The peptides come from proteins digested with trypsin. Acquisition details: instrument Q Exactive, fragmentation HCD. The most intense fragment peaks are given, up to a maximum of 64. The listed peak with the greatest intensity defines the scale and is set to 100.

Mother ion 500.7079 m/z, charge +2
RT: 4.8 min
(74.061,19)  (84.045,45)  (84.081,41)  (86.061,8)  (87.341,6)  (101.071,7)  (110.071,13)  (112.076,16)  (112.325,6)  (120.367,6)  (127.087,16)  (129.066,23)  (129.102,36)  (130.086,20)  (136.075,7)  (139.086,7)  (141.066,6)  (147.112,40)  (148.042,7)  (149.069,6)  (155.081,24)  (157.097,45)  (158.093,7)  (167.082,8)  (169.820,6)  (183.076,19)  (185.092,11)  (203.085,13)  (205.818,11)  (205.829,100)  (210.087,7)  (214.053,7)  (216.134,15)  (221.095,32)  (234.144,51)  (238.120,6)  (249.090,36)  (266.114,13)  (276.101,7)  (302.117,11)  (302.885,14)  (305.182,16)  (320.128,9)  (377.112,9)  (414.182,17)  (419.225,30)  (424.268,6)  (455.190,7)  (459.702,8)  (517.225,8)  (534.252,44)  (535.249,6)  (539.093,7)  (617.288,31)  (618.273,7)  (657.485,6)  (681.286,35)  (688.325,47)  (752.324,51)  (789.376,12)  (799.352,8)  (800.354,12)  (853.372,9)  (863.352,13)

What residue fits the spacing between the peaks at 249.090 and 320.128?
The interval measures 71.038 and matches alanine (A), residue mass 71.037.

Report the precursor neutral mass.
In daltons, 999.401, from (m/z − 1.00728) × 2.

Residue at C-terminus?
Residue: lysine (K).

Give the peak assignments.
147.112 y1 +K, 234.144 y2 +S, 305.182 y3 +A, 419.225 y4 +N, 534.252 y5 +D, 681.286 y6 +M[+15.9949], 752.324 y7 +A, 853.372 y8 +T, 249.090 b2 +M[+15.9949]T, 320.128 b3 +A, 129.102 y1-H2O, 130.086 y1-NH3, 216.134 y2-H2O, 517.225 y5-NH3, 617.288 y6-CH4SO, 688.325 y7-CH4SO, 789.376 y8-CH4SO, 185.092 b2-CH4SO, 302.117 b3-H2O, 221.095 a2, 377.112 int M[+15.9949]DN, 74.061 Imm-T, 84.081 Imm-K-NH3

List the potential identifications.
M[+15.9949]TAM[+15.9949]DNASK
P(correct): 99%

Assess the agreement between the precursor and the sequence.
Taking 500.7073 as the calculated m/z, the error equals +1.1 ppm.

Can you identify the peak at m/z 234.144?
Peak m/z 234.144 -> y2: the last 2 residues (SK), charge 1+.

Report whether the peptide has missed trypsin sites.
It has none.

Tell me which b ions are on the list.
b2 and b3.